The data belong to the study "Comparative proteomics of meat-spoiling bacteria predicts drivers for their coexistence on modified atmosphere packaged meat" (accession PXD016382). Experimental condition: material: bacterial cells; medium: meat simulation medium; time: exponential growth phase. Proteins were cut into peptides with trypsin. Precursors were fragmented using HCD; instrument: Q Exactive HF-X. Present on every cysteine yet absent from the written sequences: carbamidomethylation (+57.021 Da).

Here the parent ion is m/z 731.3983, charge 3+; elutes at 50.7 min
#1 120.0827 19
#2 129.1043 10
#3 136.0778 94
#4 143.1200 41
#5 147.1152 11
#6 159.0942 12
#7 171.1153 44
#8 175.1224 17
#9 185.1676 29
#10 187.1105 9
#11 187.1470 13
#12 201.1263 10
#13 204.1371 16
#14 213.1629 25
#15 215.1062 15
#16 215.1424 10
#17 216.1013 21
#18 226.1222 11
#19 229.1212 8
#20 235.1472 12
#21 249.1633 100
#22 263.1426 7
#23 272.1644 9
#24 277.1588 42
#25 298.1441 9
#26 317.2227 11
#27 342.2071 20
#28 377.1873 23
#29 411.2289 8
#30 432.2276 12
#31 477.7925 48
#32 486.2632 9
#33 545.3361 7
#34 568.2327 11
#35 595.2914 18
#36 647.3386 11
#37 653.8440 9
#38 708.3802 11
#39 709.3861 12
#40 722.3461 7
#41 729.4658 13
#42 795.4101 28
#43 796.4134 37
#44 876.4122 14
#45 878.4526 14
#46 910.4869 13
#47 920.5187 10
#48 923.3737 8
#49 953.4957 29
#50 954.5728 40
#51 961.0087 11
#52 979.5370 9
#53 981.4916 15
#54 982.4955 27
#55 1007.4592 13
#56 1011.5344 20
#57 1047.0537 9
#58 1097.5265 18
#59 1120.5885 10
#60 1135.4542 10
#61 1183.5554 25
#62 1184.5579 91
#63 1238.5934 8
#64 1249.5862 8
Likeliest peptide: VATTGQM(ox)HGPELPQAIEVLGK [strong, 90%]
PTMs: oxidation on M7; Calculated mass: 2191.1307 Da; Precursor mass error: +19.3 ppm; Bonds covered: 10 of 20; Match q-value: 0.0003; Protein match: Glutamate--tRNA ligase (gltX, A0A1D2LJ95); Neutral mass: 2191.173 Da
Identified fragments:
477.7925  y9²⁺
171.1153  b2
143.1200  a2
954.5728  y9
1011.5344  y19²⁺
342.2071  int IEV
204.1371  y2
910.4869  y17²⁺
729.4658  y7
961.0087  y18²⁺
147.1152  y1
317.2227  y3
129.1043  y1-H2O
979.5370  y19-CH4SO²⁺
187.1105  y2-NH3
1047.0537  y20²⁺
272.1644  b3
1238.5934  b12
545.3361  y5
Probable co-eluting peptide: YLSDWSLYQER, charge 2, m/z 730.36; its peaks: y1 175.1224, b2 277.1588, y3 432.2276, y4 595.2914, y5 708.3802, y6 795.4101, y7 981.4916, y9 1183.5554